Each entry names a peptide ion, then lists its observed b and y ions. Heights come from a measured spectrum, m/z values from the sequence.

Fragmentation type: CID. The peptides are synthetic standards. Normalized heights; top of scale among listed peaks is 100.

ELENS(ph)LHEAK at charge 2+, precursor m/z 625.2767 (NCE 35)
```
(218.150, 65) = y2
(243.134, 16) = b2
(299.171, 3) = y5^2
(347.193, 58) = y3
(372.177, 12) = b3
(382.671, 13) = y6^2
(439.692, 33) = y7^2
(452.184, 4) = b7^2
(484.251, 93) = y4
(486.219, 17) = b4
(504.213, 29) = y8^2
(516.705, 9) = b8^2
(552.224, 22) = b9^2
(560.755, 72) = y9^2
(597.336, 100) = y5
(653.218, 1) = b5
(764.334, 29) = y6
(766.302, 2) = b6
(878.377, 53) = y7
(903.361, 20) = b7
(1007.419, 14) = y8
(1032.403, 29) = b8
(1103.441, 27) = b9
```

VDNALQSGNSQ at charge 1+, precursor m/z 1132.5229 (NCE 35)
```
(329.146, 3) = b3
(492.205, 17) = y5
(513.267, 7) = b5
(620.263, 66) = y6
(641.325, 37) = b6
(728.357, 13) = b7
(733.348, 42) = y7
(785.379, 12) = b8
(804.385, 14) = y8
(899.422, 46) = b9
(918.428, 4) = y9
(986.454, 100) = b10
```

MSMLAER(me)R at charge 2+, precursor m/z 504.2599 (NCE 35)
```
(175.119, 26) = y1
(219.080, 12) = b2
(273.161, 2) = y4^2
(329.703, 8) = y5^2
(345.236, 100) = y2
(350.120, 18) = b3
(395.224, 17) = y6^2
(417.204, 3) = b7^2
(438.740, 19) = y7^2
(463.204, 9) = b4
(474.278, 10) = y3
(534.241, 6) = b5
(545.315, 13) = y4
(658.399, 6) = y5
(663.284, 20) = b6
(789.440, 3) = y6
(833.401, 35) = b7
(876.472, 3) = y7
```

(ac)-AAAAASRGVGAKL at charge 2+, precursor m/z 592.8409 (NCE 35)
```
(185.092, 16) = b2
(256.129, 41) = b3
(260.197, 15) = y2
(327.166, 33) = b4
(331.234, 3) = y3
(388.255, 19) = y4
(398.203, 11) = b5
(399.217, 4) = b9^2
(429.761, 6) = y9^2
(465.280, 9) = y10^2
(485.235, 3) = b6
(487.324, 2) = y5
(500.799, 22) = y11^2
(527.294, 7) = b12^2
(536.317, 100) = y12^2
(544.345, 5) = y6
(641.337, 9) = b7
(698.358, 4) = b8
(700.446, 7) = y7
(787.478, 32) = y8
(797.426, 50) = b9
(854.448, 16) = b10
(858.516, 31) = y9
(925.485, 77) = b11
(929.553, 22) = y10
(1000.590, 5) = y11
(1053.580, 5) = b12
```

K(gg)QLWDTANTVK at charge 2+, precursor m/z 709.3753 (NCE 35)
```
(246.181, 4) = y2
(317.182, 2) = y6^2
(347.229, 6) = y3
(371.204, 28) = b2
(374.695, 2) = y7^2
(393.201, 1) = b5^2
(443.725, 4) = b6^2
(461.272, 12) = y4
(467.735, 8) = y8^2
(479.243, 2) = b7^2
(484.288, 54) = b3
(524.277, 3) = y9^2
(532.309, 12) = y5
(536.265, 5) = b8^2
(586.788, 13) = b9^2
(588.306, 7) = y10^2
(633.357, 46) = y6
(636.323, 13) = b10^2
(670.367, 28) = b4
(748.384, 50) = y7
(785.394, 25) = b5
(886.442, 8) = b6
(934.463, 91) = y8
(957.479, 7) = b7
(1047.547, 100) = y9
(1071.522, 8) = b8
(1172.569, 6) = b9
(1175.605, 10) = y10
(1271.638, 18) = b10
```

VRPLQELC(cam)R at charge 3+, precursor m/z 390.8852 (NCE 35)
```
(175.119, 4) = y1
(224.620, 6) = y3^2
(233.660, 2) = b4^2
(256.177, 10) = b2
(289.142, 6) = y4^2
(297.690, 100) = b5^2
(335.150, 22) = y2
(353.230, 8) = b3
(362.211, 27) = b6^2
(418.753, 17) = b7^2
(448.234, 28) = y3
(458.239, 10) = y7^2
(466.314, 11) = b4
(498.768, 2) = b8^2
(536.290, 2) = y8^2
(577.276, 58) = y4
(594.372, 7) = b5
(723.415, 5) = b6
```

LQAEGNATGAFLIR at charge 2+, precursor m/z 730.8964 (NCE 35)
```
(242.150, 16) = b2
(288.203, 10) = y2
(313.187, 13) = b3
(389.235, 3) = y7^2
(401.287, 24) = y3
(424.753, 3) = y8^2
(442.230, 10) = b4
(481.775, 3) = y9^2
(499.251, 5) = b5
(510.285, 3) = y10^2
(548.355, 33) = y4
(574.807, 8) = y11^2
(610.325, 24) = y12^2
(613.294, 10) = b6
(619.393, 11) = y5
(674.354, 19) = y13^2
(676.414, 54) = y6
(684.331, 29) = b7
(777.462, 78) = y7
(785.379, 10) = b8
(842.400, 3) = b9
(848.499, 40) = y8
(913.437, 11) = b10
(962.542, 24) = y9
(1019.563, 62) = y10
(1060.506, 10) = b11
(1148.606, 33) = y11
(1173.590, 6) = b12
(1219.643, 100) = y12
(1286.674, 16) = b13
```

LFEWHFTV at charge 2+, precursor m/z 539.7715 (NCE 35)
```
(219.134, 3) = y2
(261.160, 44) = b2
(345.174, 6) = y5^2
(366.202, 5) = y3
(390.202, 9) = b3
(409.695, 7) = y6^2
(430.708, 3) = b6^2
(481.232, 91) = b7^2
(483.229, 16) = y7^2
(503.261, 17) = y4
(576.282, 4) = b4
(689.341, 26) = y5
(713.341, 6) = b5
(818.383, 100) = y6
(860.409, 8) = b6
(961.457, 24) = b7
(965.452, 8) = y7
```